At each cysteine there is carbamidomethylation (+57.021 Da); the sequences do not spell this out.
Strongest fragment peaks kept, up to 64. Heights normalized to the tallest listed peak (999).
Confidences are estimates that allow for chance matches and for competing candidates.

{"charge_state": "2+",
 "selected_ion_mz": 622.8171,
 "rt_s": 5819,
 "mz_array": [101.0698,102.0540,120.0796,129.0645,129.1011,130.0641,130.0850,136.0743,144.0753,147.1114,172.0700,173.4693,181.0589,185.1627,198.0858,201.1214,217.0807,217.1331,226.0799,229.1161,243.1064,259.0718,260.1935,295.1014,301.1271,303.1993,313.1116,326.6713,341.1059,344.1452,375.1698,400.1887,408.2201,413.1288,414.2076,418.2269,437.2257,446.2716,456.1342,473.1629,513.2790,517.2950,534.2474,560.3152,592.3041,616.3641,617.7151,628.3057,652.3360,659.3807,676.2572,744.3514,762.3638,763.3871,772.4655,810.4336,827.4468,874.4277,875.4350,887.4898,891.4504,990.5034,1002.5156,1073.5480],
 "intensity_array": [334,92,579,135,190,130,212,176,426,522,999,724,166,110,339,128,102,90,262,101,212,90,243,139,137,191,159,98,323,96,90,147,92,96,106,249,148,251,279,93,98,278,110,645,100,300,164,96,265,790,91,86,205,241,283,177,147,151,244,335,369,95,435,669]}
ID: [Carbamyl]-QADDIVNWLK
Probability correct: 0.75
Neutral mass: 1243.620 Da
Annotation:
101.0698  imm. Q
129.1011  y(1)-H2O
130.0850  y(1)-NH3
144.0753  a(1)
147.1114  y(1)
172.0700  b(1)
201.1214  internal DI-CO
226.0799  b(2)-NH3
229.1161  internal DI
243.1064  b(2)
260.1935  y(2)
301.1271  internal NW
341.1059  b(3)-NH3
414.2076  internal NWL
446.2716  y(3)
456.1342  b(4)-NH3
473.1629  b(4)
513.2790  internal IVNW
560.3152  y(4)
659.3807  y(5)
772.4655  y(6)
887.4898  y(7)
1002.5156  y(8)
1073.5480  y(9)

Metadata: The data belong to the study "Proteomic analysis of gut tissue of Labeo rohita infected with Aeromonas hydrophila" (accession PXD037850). Origin (species): Labeo rohita. Sample conditions: material: intestine tissue; treatment: vehicle (PBS injection); time: 48 hours post infection. Digestion protease: trypsin. The instrument was Orbitrap Fusion, and the fragmentation method was HCD.